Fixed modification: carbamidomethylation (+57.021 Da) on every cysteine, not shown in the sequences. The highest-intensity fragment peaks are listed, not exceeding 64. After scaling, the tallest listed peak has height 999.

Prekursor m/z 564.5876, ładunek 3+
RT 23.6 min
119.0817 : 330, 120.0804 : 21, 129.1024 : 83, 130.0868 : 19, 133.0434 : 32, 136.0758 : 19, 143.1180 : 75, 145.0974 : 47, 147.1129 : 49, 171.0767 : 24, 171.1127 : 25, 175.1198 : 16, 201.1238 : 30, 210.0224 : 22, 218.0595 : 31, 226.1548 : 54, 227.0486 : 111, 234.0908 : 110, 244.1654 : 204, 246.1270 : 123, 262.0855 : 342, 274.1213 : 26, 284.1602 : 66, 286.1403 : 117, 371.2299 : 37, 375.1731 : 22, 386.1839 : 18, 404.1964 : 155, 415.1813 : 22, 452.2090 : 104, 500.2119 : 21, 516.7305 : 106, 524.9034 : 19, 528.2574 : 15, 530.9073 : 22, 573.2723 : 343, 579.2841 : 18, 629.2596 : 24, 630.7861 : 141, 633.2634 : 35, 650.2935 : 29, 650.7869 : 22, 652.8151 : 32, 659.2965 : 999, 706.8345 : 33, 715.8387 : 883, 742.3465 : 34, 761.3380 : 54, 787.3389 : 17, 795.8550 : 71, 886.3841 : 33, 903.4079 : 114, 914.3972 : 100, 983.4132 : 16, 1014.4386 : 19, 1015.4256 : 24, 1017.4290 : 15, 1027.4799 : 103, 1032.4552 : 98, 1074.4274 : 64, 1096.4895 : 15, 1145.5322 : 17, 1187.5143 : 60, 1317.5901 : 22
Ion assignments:
- y1-H2O, 129.1024
- y1-NH3, 130.0868
- Imm-C(cam), 133.0434
- internal LG-CO, 143.1180
- y1, 147.1129
- internal LG, 171.1127
- y2-H2O, 226.1548
- a2, 234.0908
- y2, 244.1654
- internal CL-CO, 246.1270
- b2, 262.0855
- internal CL, 274.1213
- internal LGD, 286.1403
- b3, 375.1731
- y7-H2O++, 386.1839
- y3, 404.1964
- y8-NH3++, 415.1813
- y9++, 452.2090
- y10++, 516.7305
- y15+++, 530.9073
- y11++, 573.2723
- y12++, 630.7861
- y6, 633.2634
- y13-H2O++, 650.2935
- y13-NH3++, 650.7869
- y13++, 659.2965
- y14-H2O++, 706.8345
- y14++, 715.8387
- y15-NH3++, 787.3389
- y15++, 795.8550
- y9-NH3, 886.3841
- y9, 903.4079
- y10-H2O, 1014.4386
- y10-NH3, 1015.4256
- y10, 1032.4552
- y11, 1145.5322
- y13, 1317.5901
Leading candidate: TCLGDIEGGRGGDCPK, 99%
Molecular formula: C66H110N22O26S2; Mass error: +0.4 ppm; Share of listed intensity explained: 77%; Cleavages seen: 11 of 15; Observed mass: 1690.741 Da

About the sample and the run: Conditions of this sample: run type: standard. The fragmentation method was HCD. The sample consists of synthetic peptides.